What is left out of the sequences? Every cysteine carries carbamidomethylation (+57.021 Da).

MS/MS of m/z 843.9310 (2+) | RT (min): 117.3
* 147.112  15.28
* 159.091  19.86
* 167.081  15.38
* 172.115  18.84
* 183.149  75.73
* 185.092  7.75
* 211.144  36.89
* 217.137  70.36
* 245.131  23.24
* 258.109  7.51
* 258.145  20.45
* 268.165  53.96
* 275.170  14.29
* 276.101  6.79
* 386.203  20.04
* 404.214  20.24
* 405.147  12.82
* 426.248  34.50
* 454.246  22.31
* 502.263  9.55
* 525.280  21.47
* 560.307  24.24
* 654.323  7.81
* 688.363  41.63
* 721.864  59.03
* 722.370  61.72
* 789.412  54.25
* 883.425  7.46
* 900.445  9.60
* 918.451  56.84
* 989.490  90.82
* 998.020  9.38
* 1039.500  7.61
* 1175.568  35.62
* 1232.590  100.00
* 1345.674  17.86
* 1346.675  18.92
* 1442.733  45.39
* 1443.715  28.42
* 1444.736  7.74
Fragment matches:
| m/z | ion |
|---|---|
| 147.112 | y1 |
| 275.170 | y2 |
| 404.214 | y3 |
| 560.307 | y5 |
| 688.363 | y7 |
| 789.412 | y8 |
| 918.451 | y9 |
| 989.490 | y10 |
| 1175.568 | y11 |
| 1232.590 | y12 |
| 1345.674 | y13 |
| 1442.733 | y14 |
| 721.864 | y14^2+ |
| 245.131 | b2 |
| 258.145 | y2-17 |
| 386.203 | y3-18 |
| 900.445 | y9-18 |
| 217.137 | a2 |
| 183.149 | IP-28 internal |
| 211.144 | IP internal |
| 258.109 | EQ internal |
| 268.165 | PLG internal |
| 454.246 | PLGW internal |
| 525.280 | PLGWA internal |
| 654.323 | PLGWAE internal |
| 159.091 | immonium W |
| 722.370 | y14^2+ M+1 |
| 1346.675 | y13 M+1 |
Assignment: MIPLGWAETGAGVEQK, 99%
PTMs: none | Chemical formula: C75H119N19O23S | Theoretical neutral mass: 1685.8447 Da | Intensity explained: 86% | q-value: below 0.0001 | Precursor neutral mass: 1685.847 Da

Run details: Sample conditions: organism: Bdellovibrio bacteriovorus; material: cells; extract: whole cell extract; method: Q Exactive, HCD, 120 min gradient. Proteolysis was carried out with trypsin. Fragmentation used: HCD.